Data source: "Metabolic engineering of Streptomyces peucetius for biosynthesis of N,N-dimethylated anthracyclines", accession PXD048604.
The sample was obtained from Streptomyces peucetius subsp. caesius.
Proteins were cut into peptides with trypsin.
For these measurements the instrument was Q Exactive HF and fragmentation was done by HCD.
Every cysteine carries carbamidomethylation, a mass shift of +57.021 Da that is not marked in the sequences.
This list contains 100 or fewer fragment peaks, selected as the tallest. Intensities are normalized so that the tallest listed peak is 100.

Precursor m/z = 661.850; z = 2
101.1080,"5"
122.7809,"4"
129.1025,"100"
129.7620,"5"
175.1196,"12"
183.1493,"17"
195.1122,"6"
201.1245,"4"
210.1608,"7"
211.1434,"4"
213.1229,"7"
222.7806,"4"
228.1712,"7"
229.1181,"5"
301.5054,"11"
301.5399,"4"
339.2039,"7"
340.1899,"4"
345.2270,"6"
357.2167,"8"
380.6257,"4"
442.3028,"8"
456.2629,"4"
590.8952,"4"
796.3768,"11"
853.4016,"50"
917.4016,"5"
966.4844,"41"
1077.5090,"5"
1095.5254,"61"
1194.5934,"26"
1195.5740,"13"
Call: KVEIGCYQGLR, confident
Modified residues: only the fixed ones
Molecular formula: C57H95N17O17S
Monoisotopic mass: 1321.6813 Da
Cleavages seen: 7 of 10
From protein: Small ribosomal subunit protein uS13 (rpsM, A0ABY6IA36)
Protein's organism: Streptomyces peucetius
Neutral mass: 1321.685 Da
Residues the ladder does not order: C6-Q8, G9-L10
Assigned peaks: 1095.53 (y9) | 853.40 (y7) | 966.48 (y8) | 1194.59 (y10) | 175.12 (y1) | 796.38 (y6) | 357.22 (b3) | 210.16 (b2-H2O) | 339.20 (b3-H2O) | 228.17 (b2) | 345.23 (y3) | 229.12 (VE internal) | 101.11 (a1) | 1077.51 (y9-H2O) | 211.14 (b2-NH3) | 456.26 (y4-NH3) | 201.12 (VE-CO internal) | 340.19 (b3-NH3)